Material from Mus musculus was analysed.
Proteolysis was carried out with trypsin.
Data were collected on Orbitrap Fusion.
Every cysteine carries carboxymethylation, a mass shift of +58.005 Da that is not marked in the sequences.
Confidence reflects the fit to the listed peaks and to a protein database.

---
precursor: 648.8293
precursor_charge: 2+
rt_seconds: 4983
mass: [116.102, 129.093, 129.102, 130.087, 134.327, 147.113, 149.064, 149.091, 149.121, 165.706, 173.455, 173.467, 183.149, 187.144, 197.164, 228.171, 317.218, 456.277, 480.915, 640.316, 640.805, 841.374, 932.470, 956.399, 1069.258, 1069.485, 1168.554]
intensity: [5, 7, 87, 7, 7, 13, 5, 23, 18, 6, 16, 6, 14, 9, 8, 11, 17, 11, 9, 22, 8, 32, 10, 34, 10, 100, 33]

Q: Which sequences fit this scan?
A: KVLDSFCEGLK
Probability: 99%

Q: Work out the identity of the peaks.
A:
* 129.102 = y1-H2O
* 130.087 = y1-NH3
* 147.113 = y1
* 228.171 = b2
* 317.218 = y3
* 456.277 = b4
* 640.316 = p-NH3++
* 841.374 = y7
* 956.399 = y8
* 1069.485 = y9
* 1168.554 = y10